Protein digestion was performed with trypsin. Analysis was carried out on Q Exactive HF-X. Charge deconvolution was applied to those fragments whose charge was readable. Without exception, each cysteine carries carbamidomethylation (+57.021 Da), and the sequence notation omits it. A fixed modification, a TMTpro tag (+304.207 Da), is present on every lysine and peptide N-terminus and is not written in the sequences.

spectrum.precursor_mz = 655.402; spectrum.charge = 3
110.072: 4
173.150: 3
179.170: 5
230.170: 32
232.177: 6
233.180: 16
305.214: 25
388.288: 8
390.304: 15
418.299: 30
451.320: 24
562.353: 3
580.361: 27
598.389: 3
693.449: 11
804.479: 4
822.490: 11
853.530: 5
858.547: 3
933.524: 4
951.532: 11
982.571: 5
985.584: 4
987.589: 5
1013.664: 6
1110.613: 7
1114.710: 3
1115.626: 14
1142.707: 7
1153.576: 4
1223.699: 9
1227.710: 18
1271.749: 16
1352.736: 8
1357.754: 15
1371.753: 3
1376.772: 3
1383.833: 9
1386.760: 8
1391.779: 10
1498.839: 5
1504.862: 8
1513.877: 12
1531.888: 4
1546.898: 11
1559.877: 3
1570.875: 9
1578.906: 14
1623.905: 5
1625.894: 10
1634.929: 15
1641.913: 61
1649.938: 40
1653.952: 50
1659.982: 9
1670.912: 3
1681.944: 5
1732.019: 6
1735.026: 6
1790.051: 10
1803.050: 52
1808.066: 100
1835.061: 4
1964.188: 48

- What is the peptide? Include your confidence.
  LYKEELEK
Match confidence: 99%

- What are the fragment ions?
  451.320: y(1), 580.361: y(2), 693.449: y(3), 822.490: y(4), 951.532: y(5), 1383.833: y(6), 1546.898: y(7), 418.299: b(1), 1013.664: b(3), 1142.707: b(4), 1271.749: b(5), 1513.877: b(7), 562.353: y(2)-H2O, 804.479: y(4)-H2O, 933.524: y(5)-H2O, 390.304: a(1), 1114.710: a(4), 1964.188: prec, 305.214: intact tag

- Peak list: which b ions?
  b1, b3, b4, b5 and b7.

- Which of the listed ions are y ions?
  y1, y2, y3, y4, y5, y6 and y7.